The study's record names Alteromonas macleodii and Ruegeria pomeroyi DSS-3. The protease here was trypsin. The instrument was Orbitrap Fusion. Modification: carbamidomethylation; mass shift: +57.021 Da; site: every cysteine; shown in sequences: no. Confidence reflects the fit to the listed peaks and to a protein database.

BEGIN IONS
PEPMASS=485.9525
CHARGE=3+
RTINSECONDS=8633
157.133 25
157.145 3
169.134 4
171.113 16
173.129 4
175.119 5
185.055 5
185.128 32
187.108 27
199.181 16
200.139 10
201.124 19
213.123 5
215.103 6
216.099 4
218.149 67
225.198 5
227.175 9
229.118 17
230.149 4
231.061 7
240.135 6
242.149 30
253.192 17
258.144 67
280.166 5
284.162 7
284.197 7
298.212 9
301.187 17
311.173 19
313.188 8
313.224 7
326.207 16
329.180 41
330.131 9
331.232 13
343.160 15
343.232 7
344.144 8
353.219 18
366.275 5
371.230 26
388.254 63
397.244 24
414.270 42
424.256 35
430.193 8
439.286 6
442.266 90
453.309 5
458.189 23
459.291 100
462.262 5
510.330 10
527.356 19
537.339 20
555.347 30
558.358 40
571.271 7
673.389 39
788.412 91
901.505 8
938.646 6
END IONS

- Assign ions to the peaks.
  y2 +AK at 218.149, y3 +I at 331.232, y4 +G at 388.254, y5 +A at 459.291, y5++ at 230.149, y6 +V at 558.358, y7 +D at 673.389, y8 +D at 788.412, y9 +L at 901.505, b3 +SGL at 258.144, b4 +L at 371.230, b5 +A at 442.266, b6 +L at 555.347, y2-H2O at 200.139, y2-NH3 at 201.124, y3-H2O at 313.224, b3-H2O at 240.135, b4-H2O at 353.219, b5-H2O at 424.256, b6-H2O at 537.339, a4 at 343.232, a5 at 414.270, a6 at 527.356, int LA-CO at 157.133, int GL at 171.113, int LA at 185.128, int DV-CO at 187.108, int LL-CO at 199.181, int DV at 215.103, int LL at 227.175, int LD at 229.118, int DD at 231.061, int AGI at 242.149, int GLL at 284.197, int LLA at 298.212, int AGIA at 313.188, int DDV at 330.131, int DVAG at 343.160, int LDD at 344.144

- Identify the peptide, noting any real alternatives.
  SGLLALLDDVAGIAK [0.99]

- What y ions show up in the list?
  y2, y3, y4, y5, y6, y7, y8 and y9.

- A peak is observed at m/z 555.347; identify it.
  Assignment for m/z 555.347: b6, i.e. the first 6 residues (SGLLAL), charge 1+.